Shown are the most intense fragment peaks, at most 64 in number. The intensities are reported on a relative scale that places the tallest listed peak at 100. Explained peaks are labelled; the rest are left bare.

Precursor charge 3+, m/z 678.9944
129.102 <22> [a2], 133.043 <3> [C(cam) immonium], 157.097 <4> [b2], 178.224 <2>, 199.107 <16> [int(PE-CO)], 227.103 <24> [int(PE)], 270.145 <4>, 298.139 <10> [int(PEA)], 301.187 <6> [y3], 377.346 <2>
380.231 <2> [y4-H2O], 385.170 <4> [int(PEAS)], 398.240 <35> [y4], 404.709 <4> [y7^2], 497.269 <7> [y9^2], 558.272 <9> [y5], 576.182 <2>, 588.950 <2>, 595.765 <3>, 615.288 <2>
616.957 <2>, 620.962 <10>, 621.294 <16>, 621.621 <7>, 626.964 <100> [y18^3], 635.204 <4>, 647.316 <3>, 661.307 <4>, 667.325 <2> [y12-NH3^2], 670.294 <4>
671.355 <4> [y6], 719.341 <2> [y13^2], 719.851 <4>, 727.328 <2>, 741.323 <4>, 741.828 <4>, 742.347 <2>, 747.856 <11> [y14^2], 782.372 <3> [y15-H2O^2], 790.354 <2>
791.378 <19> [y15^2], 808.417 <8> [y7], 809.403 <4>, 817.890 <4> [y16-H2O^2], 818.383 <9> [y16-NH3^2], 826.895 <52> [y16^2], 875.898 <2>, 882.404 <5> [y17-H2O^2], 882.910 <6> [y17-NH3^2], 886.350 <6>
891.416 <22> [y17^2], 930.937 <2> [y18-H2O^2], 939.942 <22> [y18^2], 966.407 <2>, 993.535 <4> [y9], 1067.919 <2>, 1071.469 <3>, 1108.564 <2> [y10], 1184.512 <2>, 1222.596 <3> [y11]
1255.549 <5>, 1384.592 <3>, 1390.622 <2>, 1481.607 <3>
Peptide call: GVPEASGSQNDGKHLC[+57.0215]PPGK, confident
PTMs: carbamidomethylation on C16; Formula: C84H135N27O30S; Matched intensity: 78%; Cleavages seen: 14 of 19; Precursor neutral mass: 2033.961 Da; Order not fixed by the main ion series: G1-V2, S8-Q9, G12-K13, P18-K20

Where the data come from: Recorded for this sample: run type: standard. Which fragmentation method? HCD. Source: synthetic peptides.